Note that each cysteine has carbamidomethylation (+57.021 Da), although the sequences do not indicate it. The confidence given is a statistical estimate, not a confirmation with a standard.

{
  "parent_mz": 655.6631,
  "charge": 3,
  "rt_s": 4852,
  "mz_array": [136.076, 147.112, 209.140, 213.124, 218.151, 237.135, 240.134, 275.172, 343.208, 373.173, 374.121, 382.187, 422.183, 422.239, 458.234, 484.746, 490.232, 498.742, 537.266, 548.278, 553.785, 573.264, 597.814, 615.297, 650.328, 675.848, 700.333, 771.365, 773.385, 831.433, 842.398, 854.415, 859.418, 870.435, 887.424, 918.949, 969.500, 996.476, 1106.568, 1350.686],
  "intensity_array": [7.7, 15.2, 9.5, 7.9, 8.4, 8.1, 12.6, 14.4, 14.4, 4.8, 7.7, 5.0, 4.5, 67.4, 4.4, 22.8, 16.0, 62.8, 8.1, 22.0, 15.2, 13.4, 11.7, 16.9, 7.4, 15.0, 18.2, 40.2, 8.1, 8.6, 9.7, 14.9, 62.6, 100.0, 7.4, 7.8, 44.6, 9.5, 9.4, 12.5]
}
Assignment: KEDELPFHVVAYDFGAK 99%
Molecular formula: C92H133N21O27
Mass error: -0.3 ppm
Explained intensity: 87%
Cleavages seen: 14 of 16
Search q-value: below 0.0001
Taxon: Escherichia coli
Residues the ladder does not order: E4-L5, P6-F7
What each peak is: {"136.076": "immonium Y", "147.112": "y(1)", "209.140": "internal-HV-28", "218.151": "y(2)", "237.135": "internal-HV", "240.134": "b(2)-18", "275.172": "y(3)", "373.173": "b(3)", "374.121": "internal-EDE", "382.187": "internal-PFH", "422.239": "y(4)", "490.232": "b(8)-17^2+", "498.742": "b(8)^2+", "537.266": "y(5)", "548.278": "b(9)^2+", "553.785": "y(10)^2+", "597.814": "b(10)^2+", "615.297": "b(5)", "675.848": "y(12)^2+", "700.333": "y(6)", "771.365": "y(7)", "842.398": "b(7)-17", "854.415": "y(15)^2+", "859.418": "b(7)", "870.435": "y(8)", "918.949": "y(16)^2+", "969.500": "y(9)", "996.476": "b(8)", "1106.568": "y(10)", "1350.686": "y(12)"}
Likely co-fragmented peptide: KIPPEVLTSLNSIDDPAR (3+), giving y(3) 343.208, y(4) 458.234, y(5) 573.264, y(8) 887.424

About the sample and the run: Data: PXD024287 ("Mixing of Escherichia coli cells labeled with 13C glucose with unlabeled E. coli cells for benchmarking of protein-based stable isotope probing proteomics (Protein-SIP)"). Material from Escherichia coli was analysed. Sample conditions: strain: K-12; material: cell pellet; medium: M9 minimal medium with glucose. Protease used: trypsin. Acquisition details: instrument Q Exactive Plus, fragmentation HCD.